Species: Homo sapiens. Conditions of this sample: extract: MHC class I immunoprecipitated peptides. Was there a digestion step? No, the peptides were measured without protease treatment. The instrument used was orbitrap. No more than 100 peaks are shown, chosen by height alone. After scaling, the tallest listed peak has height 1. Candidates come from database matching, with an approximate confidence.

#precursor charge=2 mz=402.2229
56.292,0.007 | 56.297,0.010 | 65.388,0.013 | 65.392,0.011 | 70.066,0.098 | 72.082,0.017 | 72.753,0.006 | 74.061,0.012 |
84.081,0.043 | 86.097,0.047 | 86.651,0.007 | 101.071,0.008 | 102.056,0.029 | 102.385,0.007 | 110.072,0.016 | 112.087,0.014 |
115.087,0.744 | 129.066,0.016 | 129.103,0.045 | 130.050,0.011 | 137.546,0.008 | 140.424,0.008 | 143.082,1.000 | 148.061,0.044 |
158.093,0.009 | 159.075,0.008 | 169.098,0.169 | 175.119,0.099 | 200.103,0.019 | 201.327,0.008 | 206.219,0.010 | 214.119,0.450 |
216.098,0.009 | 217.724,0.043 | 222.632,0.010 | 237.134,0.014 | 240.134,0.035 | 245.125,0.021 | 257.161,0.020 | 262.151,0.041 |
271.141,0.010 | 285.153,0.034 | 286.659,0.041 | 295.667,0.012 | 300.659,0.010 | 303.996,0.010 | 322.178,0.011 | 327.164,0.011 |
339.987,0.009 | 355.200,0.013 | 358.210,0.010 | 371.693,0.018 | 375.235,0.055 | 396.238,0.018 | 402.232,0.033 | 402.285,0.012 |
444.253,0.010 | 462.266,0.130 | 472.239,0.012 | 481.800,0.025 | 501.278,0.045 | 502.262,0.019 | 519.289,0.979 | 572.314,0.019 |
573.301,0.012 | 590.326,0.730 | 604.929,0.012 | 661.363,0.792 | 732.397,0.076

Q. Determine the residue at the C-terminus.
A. R, arginine.

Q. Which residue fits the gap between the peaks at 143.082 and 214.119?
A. The step is 71.037; alanine (A) has residue mass 71.037 and matches it.

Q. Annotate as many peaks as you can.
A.
ion	m/z
Imm-L/I	86.097
int AG-CO	101.071
Imm-R-NH3	112.087
a2	115.087
int AG	129.066
b2	143.082
y1-NH3	158.093
y1	175.119
int AAG	200.103
b3	214.119
int AGS	216.098
y4-H2O++	222.632
y2-NH3	245.125
a4	257.161
y2	262.151
int AAAG	271.141
b4	285.153
y6-H2O++	286.659
y6++	295.667
y7-H2O++	322.178
y3-NH3	358.210
y3	375.235
y4-H2O	444.253
y4	462.266
y5-H2O	501.278
y5-NH3	502.262
y5	519.289
y6-H2O	572.314
y6-NH3	573.301
y6	590.326
y7	661.363
y8	732.397

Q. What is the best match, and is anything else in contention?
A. AAAAGSLSR (prob. 99%)

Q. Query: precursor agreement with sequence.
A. Expected m/z 402.2221; deviation +1.9 ppm.

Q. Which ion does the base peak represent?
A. m/z 143.082 represents b2, namely the first 2 residues (AA), charge 1+.